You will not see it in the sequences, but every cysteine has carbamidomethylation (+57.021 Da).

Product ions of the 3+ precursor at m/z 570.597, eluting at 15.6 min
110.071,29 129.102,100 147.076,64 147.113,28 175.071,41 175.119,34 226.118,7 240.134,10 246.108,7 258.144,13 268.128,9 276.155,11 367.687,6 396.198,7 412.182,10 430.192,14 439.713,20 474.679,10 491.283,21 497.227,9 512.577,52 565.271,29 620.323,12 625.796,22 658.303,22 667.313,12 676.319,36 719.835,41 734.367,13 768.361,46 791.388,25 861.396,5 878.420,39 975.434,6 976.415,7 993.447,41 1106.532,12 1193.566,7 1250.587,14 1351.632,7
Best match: SSPSTGSLDSGNESKEK
Estimated confidence: 0.99
Alternatives: none in contention
Molecular formula: C67H112N20O32
Calculated mass: 1708.7752 Da
Backbone bonds with an ion: 14 of 16
Protein match: Arf-GAP with coiled-coil, ANK repeat and PH domain-containing protein 2 (ACAP2, Q15057)
Peaks accounted for: y1-H2O (129.102), a2 (147.076), y1 (147.113), b2 (175.071), int STG (246.108), y2-H2O (258.144), y2 (276.155), y6++ (367.687), y7++ (396.198), int PSTGS (430.192), y8++ (439.713), y4 (491.283), y9++ (497.227), y15+++ (512.577), y5 (620.323), y12++ (625.796), y13-H2O++ (667.313), y13++ (676.319), y14++ (719.835), y6 (734.367), y15++ (768.361), y7 (791.388), y8-NH3 (861.396), y8 (878.420), y9-H2O (975.434), b11 (976.415), y9 (993.447), y10 (1106.532), y11 (1193.566), y12 (1250.587), y13 (1351.632)

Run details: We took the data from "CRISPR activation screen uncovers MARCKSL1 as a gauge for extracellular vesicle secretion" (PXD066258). This sample is of Homo sapiens origin. The proteins underwent trypsin digestion. Fragmented by HCD.